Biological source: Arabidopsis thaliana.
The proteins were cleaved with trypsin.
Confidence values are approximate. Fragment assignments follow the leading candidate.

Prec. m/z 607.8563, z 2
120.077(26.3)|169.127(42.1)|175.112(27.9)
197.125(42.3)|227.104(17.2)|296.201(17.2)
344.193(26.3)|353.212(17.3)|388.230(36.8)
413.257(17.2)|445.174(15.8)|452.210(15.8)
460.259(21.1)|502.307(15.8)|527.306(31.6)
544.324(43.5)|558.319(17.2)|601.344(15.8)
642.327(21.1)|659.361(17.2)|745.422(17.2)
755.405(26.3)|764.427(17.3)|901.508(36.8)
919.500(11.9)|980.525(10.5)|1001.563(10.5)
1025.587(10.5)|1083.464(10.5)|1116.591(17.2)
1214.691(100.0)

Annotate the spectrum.
197.125  b2
296.201  b3
344.193  int(PVF)
413.257  y3-NH3
460.259  y8²⁺
527.306  y5-NH3
544.324  y5
558.319  y10²⁺
642.327  y6-NH3
659.361  y6
755.405  y7-NH3
901.508  y8-H2O
919.500  y8
1001.563  y9-NH3
1214.691  precursor

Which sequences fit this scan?
VPVFLDGGVRR
Estimated probability: 99%

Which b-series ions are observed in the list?
b2 and b3.

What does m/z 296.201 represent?
What appears at m/z 296.201 is b3, namely the first 3 residues (VPV), charge 1+.